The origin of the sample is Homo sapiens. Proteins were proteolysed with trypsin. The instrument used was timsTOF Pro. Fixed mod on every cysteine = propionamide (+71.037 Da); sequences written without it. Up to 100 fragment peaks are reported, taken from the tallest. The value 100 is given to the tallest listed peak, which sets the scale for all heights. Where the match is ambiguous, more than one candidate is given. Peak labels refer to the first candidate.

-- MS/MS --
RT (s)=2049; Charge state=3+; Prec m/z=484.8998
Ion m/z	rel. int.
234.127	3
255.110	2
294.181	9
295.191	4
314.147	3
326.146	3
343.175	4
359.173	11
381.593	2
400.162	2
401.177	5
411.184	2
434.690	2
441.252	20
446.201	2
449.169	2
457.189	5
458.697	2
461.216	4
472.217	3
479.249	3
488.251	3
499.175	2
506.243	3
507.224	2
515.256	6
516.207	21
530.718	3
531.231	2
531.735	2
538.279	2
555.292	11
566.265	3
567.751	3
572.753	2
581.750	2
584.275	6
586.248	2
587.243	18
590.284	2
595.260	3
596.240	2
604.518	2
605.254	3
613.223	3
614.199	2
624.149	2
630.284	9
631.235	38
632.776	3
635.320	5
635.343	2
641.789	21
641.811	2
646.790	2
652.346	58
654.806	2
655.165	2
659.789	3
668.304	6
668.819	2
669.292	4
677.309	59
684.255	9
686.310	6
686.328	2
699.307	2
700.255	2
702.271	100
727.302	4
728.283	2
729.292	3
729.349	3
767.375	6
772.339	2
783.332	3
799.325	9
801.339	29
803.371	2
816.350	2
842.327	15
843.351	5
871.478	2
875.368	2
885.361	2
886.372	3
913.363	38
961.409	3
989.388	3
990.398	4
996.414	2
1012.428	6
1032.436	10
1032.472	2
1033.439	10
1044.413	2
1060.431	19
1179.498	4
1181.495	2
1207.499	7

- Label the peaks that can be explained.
  y2 +FK (294.181); y3 +F (441.252); y4 +N (555.292); y5 +P (652.346); y6 +D (767.375); y9++ +RED (584.275); y10++ +D (641.789); y11++ +A (677.309); b6 (686.310); b7 +D (801.339); b7++ (401.177); b9 +PN (1012.428); y5-NH3 (635.320); b6-H2O (668.304); b6-NH3 (669.292); b7-H2O (783.332); ADR internal (343.175); PNF internal (359.173); ADRE internal (472.217); PNFF internal (506.243); DRED internal (516.207)

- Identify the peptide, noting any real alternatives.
  VADREDDPNFFK
Probability correct: 99%

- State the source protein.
  Glutamate dehydrogenase 2, mitochondrial (GLUD2, P49448), residues 57 to 68 (not unique: other genes encoding it, 1).

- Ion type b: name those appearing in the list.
  b6, b7 and b9.

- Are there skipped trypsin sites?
  The number of missed sites is 1: after R4.